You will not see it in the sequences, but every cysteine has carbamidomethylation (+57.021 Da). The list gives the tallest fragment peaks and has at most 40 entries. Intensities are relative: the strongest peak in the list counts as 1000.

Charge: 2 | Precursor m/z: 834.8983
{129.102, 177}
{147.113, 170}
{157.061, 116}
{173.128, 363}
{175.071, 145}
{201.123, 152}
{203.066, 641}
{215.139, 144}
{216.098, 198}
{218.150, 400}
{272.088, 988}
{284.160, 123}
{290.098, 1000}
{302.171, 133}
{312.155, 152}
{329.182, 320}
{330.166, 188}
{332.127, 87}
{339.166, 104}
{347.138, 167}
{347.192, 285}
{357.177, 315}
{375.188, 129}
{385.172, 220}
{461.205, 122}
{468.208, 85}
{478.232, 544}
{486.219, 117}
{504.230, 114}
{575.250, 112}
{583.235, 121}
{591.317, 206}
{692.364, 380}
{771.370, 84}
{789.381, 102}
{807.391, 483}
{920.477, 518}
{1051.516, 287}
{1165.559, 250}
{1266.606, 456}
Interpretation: SDSITNMLDTLMQ[Deamidated]AK
Confidence: almost certain, 99%
Alternative assignments: none
Elemental formula: C68H117N17O27S2 | Monoisotopic mass: 1667.7746 Da | Precursor mass error: +4.4 ppm | Matched intensity: 85% | Bonds covered: 13 of 14 | Source protein: Steroid 17-alpha-hydroxylase/17,20 lyase (CYP17A1, P05093)
Fragment matches:
147.11,y1
218.15,y2
347.19,y3
478.23,y4
591.32,y5
692.36,y6
807.39,y7
920.48,y8
1051.52,y9
1165.56,y10
1266.61,y11
203.07,b2
290.10,b3
504.23,b5
129.10,y1-H2O
201.12,y2-NH3
329.18,y3-H2O
330.17,y3-NH3
461.21,y4-NH3
789.38,y7-H2O
272.09,b3-H2O
385.17,b4-H2O
486.22,b5-H2O
175.07,a2
215.14,internal IT
216.10,internal TN
284.16,internal SIT-H2O
302.17,internal SIT
332.13,internal MQ[Deamidated]A
347.14,internal TNM

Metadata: This one is from Homo sapiens. Sample details: clinical group: histologically normal; time: fetal; material: testis; extract: basic reversed-phase peptide fractionation; method: basic reversed-phase fractionation, LTQ Orbitrap Elite; fraction: 26. enzyme=trypsin. Which fragmentation method? HCD.